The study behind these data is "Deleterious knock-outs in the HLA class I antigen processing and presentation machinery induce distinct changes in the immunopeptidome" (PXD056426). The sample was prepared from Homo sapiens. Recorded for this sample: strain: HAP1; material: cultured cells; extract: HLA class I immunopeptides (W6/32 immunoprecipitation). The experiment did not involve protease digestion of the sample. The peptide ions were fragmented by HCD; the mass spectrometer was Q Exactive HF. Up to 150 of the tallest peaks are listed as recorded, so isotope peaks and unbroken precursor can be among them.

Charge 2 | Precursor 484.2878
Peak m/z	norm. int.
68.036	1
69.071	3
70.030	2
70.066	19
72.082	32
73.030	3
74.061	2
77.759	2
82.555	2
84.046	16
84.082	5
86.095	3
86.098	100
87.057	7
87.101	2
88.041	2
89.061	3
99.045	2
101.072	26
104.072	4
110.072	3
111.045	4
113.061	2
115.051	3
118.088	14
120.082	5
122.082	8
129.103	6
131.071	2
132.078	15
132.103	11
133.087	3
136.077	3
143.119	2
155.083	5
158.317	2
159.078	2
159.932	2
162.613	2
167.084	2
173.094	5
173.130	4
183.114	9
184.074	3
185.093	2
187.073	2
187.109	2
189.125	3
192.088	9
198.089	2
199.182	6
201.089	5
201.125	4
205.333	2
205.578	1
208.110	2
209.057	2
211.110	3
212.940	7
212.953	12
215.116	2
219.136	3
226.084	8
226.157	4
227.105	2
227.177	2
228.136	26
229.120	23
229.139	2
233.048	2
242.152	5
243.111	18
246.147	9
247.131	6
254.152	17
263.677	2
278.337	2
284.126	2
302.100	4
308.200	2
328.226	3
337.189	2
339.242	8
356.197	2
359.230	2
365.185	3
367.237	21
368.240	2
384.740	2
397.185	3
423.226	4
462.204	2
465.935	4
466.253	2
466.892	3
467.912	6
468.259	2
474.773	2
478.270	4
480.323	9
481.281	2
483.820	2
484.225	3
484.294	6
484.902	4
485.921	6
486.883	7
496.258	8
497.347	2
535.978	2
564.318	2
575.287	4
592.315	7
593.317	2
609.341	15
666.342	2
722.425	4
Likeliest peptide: NQPGVLIQV (secure)
PTMs: none | Calculated mass: 966.5498 Da | Precursor mass error: +11.6 ppm | Share of listed intensity explained: 55% | Bond coverage: 6 of 8 | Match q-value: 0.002 | Observed mass: 966.561 Da | Residues whose order the peaks leave open: N1-Q2, P3-G4
Annotation:
m/z 86.098: immonium L/I
m/z 72.082: immonium V
m/z 101.072: immonium Q
m/z 228.136: y_2-H2O
m/z 229.120: y_2-NH3
m/z 367.237: int(PGVL)
m/z 70.066: immonium P
m/z 243.111: b_2
m/z 254.152: int(PGV)
m/z 84.046: immonium Q-NH3
m/z 609.341: b_6
m/z 118.088: y_1
m/z 480.323: int(PGVLI)
m/z 246.147: y_2
m/z 496.258: b_5
m/z 226.084: b_2-NH3
m/z 87.057: a_1
m/z 592.315: b_6-NH3
m/z 722.425: b_7
m/z 397.185: b_4
m/z 229.139: y_2-H2O M+1
m/z 87.101: immonium L/I M+1
m/z 368.240: int(PGVL) M+1
m/z 359.230: y_3
m/z 593.317: b_6-NH3 M+1
m/z 215.116: a_2
m/z 468.259: a_5